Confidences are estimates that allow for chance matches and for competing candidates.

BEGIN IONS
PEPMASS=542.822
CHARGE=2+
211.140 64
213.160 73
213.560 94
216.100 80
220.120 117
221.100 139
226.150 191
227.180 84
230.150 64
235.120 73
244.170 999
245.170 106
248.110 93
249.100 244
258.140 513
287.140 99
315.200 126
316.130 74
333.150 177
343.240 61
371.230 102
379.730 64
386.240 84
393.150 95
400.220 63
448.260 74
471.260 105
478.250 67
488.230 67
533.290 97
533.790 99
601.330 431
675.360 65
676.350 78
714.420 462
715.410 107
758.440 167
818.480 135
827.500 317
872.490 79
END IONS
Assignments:
ion	m/z
int(SQ)	216.100
a3	230.150
y2	244.170
b3	258.140
y3	315.200
b4	371.230
y4	386.240
int(LSQA)	400.220
y6	601.330
y7	714.420
y8	827.500
Match: SGIILSQAAPK 0.99
PTMs: none | Calculated monoisotopic mass: 1083.6288 Da | Share of listed intensity explained: 52% | Bonds covered: 6 of 10 | Termini: one end was not made by the enzyme | Stretches of unproven order: S1-I3, S6-Q7, P10-K11

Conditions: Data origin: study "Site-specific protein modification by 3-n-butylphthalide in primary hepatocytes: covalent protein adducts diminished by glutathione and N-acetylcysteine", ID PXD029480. The sample was obtained from Rattus norvegicus. Protease: trypsin. Run on Q Exactive HF-X.